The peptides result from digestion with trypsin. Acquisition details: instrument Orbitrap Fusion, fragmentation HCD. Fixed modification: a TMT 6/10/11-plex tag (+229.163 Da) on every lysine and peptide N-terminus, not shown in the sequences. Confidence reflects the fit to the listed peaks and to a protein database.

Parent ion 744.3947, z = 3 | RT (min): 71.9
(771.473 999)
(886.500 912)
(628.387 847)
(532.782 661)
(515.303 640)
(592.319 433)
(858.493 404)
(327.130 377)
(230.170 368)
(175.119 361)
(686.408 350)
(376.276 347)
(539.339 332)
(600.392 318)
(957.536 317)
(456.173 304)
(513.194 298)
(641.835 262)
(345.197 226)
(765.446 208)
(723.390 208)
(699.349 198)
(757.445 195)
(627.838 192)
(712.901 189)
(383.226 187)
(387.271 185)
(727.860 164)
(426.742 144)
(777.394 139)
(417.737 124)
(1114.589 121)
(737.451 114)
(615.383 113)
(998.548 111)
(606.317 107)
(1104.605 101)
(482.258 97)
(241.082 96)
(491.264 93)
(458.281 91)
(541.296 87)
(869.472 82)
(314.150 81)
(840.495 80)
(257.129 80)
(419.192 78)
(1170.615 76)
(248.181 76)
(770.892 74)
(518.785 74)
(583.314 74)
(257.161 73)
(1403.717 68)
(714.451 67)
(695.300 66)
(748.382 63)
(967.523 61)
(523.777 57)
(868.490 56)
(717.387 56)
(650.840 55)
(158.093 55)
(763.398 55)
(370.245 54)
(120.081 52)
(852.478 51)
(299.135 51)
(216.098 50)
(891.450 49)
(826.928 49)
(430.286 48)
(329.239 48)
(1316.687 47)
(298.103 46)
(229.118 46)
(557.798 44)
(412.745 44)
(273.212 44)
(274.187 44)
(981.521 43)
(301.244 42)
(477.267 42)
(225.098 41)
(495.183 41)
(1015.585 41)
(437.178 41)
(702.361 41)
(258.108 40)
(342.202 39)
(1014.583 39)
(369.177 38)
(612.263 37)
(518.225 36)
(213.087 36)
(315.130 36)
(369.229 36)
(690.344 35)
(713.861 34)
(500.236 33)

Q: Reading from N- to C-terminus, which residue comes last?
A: Arginine, i.e. R.

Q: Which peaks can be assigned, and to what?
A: [(120.081, "Imm-F"), (158.093, "y1-NH3"), (175.119, "y1"), (230.170, "intact tag"), (257.161, "y2-NH3"), (274.187, "y2"), (342.202, "int(VEL)"), (345.197, "b1"), (370.245, "y3-NH3"), (383.226, "b5++"), (387.271, "y3"), (417.737, "b6-H2O++"), (426.742, "b6++"), (430.286, "a2"), (458.281, "b2"), (482.258, "b7-H2O++"), (491.264, "b7++"), (515.303, "b3"), (600.392, "a4"), (615.383, "y5"), (628.387, "b4"), (714.451, "y6"), (737.451, "a5"), (765.446, "b5"), (771.473, "y7"), (852.478, "b6"), (868.490, "y8-NH3"), (981.521, "b7")]

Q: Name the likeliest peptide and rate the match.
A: DLGIHSEM(+15.99)FANGVVELVR
Certainty: almost certain, 99%

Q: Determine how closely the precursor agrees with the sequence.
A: The error is +0.2 ppm relative to the theoretical m/z of 744.3946.

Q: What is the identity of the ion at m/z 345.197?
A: m/z 345.197 corresponds to b1, i.e. the first residue (D), charge 1+.

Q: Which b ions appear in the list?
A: b1, b2, b3, b4, b5, b6 and b7.